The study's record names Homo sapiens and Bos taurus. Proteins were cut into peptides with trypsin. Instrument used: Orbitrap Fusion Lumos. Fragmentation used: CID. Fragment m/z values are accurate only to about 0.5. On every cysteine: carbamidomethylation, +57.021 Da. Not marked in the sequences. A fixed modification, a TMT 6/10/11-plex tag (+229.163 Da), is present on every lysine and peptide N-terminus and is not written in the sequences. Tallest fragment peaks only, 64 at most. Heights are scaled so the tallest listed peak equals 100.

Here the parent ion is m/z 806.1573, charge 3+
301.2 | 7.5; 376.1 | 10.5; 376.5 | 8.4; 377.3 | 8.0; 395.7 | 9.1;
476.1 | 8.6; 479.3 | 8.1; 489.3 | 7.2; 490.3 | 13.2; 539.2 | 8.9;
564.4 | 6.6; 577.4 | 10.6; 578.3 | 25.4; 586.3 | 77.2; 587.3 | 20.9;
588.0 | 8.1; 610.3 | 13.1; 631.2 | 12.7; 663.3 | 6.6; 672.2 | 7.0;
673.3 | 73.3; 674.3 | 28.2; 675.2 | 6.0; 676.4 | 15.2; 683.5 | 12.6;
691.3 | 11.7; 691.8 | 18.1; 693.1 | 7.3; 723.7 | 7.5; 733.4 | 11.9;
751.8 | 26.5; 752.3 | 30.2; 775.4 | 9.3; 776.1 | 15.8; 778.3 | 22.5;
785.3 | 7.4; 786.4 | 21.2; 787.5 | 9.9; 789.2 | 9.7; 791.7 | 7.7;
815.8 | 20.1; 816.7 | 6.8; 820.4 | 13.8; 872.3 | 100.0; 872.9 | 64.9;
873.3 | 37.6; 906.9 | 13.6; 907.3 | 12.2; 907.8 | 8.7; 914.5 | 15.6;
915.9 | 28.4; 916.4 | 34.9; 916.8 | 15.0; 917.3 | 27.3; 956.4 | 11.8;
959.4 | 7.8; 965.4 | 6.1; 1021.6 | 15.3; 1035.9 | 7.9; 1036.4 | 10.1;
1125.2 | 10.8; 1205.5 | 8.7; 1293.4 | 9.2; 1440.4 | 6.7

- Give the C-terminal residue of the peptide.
  Residue: lysine (K).

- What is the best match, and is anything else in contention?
  VPLAPITDPQQLQLSPLK (99%)

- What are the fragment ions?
  301.2 -> a1, 376.1 -> y1, 489.3 -> y2, 539.2 -> b3, 578.3 -> y8++, 586.3 -> y3, 587.3 -> y3 isotope, 610.3 -> b4, 631.2 -> b10++, 673.3 -> y4, 674.3 -> y4 isotope, 691.3 -> y10++, 752.3 -> b12++, 786.4 -> y5, 787.5 -> y5 isotope, 815.8 -> b13++, 820.4 -> b6, 872.3 -> b14++, 906.9 -> b15-H2O++, 914.5 -> y6, 916.4 -> b15++, 1021.6 -> b17++, 1036.4 -> b8

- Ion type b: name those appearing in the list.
  b3, b4, b6, b8, b10, b12, b13, b14, b15 and b17.

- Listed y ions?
  y1, y2, y3, y4, y5, y6, y8 and y10.

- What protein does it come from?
  Ribonucleoside-diphosphate reductase subunit M2 (RRM2, P31350, Homo sapiens), residues 6 to 23.

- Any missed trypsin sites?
  No, none.